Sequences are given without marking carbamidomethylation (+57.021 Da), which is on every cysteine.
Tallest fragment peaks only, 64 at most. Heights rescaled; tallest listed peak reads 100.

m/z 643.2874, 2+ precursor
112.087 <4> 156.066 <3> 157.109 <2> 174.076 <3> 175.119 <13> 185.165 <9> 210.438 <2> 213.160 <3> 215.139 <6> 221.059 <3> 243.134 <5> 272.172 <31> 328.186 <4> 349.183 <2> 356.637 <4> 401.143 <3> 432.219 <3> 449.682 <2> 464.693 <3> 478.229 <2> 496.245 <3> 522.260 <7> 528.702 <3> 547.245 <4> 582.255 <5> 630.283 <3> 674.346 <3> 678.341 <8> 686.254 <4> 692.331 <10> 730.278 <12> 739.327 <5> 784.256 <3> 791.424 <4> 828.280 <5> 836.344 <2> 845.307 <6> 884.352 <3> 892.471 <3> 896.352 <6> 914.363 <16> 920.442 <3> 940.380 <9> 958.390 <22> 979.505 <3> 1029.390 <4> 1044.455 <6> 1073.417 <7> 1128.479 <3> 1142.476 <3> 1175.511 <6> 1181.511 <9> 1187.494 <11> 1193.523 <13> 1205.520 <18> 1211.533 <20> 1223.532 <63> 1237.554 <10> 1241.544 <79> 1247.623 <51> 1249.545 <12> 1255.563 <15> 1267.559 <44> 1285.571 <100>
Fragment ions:
y1	175.119
y3	349.183
y6	692.331
y7	845.307
y8	958.390
y9	1073.417
b2	213.160
b3	328.186
b7	836.344
y1-H2O	157.109
y4-H2O	432.219
y5-NH3	547.245
y7-NH3	828.280
y8-H2O	940.380
y9-NH3 2+	528.702
a2	185.165
precursor	1285.571
Imm-R-NH3	112.087
Peptide call: VIDLDQNTSSR plus a calcium ion in place of two protons (+37.947 Da), site not determined
Confidence in the match: possible
Precursor neutral mass: 1284.560 Da

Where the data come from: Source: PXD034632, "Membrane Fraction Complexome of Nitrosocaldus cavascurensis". Source species: Candidatus Nitrosocaldus cavascurensis. For digestion, trypsin was used. Acquisition was done on Q Exactive HF. Fragments with a clear isotope pattern were recalculated as singly charged ions.